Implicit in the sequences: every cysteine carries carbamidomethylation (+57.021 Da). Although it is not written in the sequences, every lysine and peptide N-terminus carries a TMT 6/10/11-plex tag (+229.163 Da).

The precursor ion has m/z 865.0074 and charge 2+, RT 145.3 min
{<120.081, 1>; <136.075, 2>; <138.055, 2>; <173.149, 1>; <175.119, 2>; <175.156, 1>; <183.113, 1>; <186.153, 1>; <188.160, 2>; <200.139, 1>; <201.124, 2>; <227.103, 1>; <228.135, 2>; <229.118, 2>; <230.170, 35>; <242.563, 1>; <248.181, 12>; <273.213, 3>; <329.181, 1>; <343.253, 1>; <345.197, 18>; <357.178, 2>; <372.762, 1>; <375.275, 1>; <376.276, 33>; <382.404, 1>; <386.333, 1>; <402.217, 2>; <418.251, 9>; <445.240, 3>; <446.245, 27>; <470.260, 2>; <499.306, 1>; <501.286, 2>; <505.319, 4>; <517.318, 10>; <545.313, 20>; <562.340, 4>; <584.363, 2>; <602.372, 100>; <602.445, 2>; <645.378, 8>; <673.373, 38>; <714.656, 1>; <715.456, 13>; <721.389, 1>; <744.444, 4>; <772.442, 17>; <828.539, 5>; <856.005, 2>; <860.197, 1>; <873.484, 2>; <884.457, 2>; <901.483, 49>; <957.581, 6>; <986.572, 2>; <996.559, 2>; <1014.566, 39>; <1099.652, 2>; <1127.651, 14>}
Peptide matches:
- DTVQVELIPEK	99%
PTMs: only the fixed ones
Monoisotopic mass: 1728.0075 Da
Matched intensity: 90%
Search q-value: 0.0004
Organism: Homo sapiens
Neutral mass: 1728.000 Da
Stretches of unproven order: none
Assignments: 183.113: TV-H2O internal, 200.139: VQ-CO internal, 201.124: TV internal, 227.103: PE internal, 228.135: VQ internal, 229.118: VE internal, 230.170: cleaved tag, 329.181: TVQ internal, 345.197: b1, 357.178: QVE internal, 376.276: y1, 418.251: a2, 446.245: b2, 470.260: QVEL internal, 505.319: y2, 517.318: a3, 545.313: b3, 584.363: y3-H2O, 602.372: y3, 645.378: a4, 673.373: b4, 715.456: y4, 744.444: a5, 772.442: b5, 828.539: y5, 856.005: p-H2O++, 873.484: a6, 884.457: b6-NH3, 901.483: b6, 957.581: y6, 986.572: a7, 996.559: b7-H2O, 1014.566: b7, 1099.652: a8, 1127.651: b8

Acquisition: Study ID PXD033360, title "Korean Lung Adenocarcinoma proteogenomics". The biological source of the sample is Homo sapiens. Sample details: material: lung tissue; clinical group: never-smoker lung adenocarcinoma without EGFR or ALK alteration; extract: tryptic peptides, high-pH reversed-phase fraction, global proteome; fraction: 6. Cleaved with trypsin. Acquisition details: instrument Q Exactive, fragmentation HCD.